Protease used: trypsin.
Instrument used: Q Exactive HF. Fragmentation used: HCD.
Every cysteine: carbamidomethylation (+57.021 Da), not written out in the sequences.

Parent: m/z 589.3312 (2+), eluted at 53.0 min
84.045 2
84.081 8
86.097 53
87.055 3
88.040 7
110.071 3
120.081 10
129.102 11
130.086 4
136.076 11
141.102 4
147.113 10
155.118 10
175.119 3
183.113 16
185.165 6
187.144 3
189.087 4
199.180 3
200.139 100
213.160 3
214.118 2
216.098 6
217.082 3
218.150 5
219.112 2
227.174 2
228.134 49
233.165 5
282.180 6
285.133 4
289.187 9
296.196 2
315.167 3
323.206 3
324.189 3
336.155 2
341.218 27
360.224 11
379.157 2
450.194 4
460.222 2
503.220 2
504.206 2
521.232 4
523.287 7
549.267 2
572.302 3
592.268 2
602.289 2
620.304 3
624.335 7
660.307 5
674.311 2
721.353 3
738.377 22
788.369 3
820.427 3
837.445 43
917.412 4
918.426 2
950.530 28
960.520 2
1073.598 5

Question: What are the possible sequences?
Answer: NLIVNTYAAAK
How sure: 0.99

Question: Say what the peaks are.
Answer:
mz,ion
147.113,y1
218.150,y2
289.187,y3
360.224,y4
523.287,y5
624.335,y6
738.377,y7
837.445,y8
950.530,y9
228.134,b2
341.218,b3
960.520,b9
129.102,y1-H2O
130.086,y1-NH3
721.353,y7-NH3
820.427,y8-NH3
323.206,b3-H2O
324.189,b3-NH3
87.055,a1
200.139,a2
185.165,int(IV-CO)
199.180,int(LI-CO)
213.160,int(IV)
214.118,int(VN)
216.098,int(NT)
227.174,int(LI)
315.167,int(VNT)
336.155,int(TYA)
84.081,Imm-K-NH3
86.097,Imm-L/I
136.076,Imm-Y

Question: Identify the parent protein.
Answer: B-1,4-endoglucanase (PBR_0368, D8DY19), residues 627 to 637.

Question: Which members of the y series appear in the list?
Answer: y1, y2, y3, y4, y5, y6, y7, y8 and y9.

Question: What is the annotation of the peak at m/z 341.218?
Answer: Peak at m/z 341.218, assigned b3: the first 3 residues (NLI), charge 1+.

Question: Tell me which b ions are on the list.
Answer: b2, b3 and b9.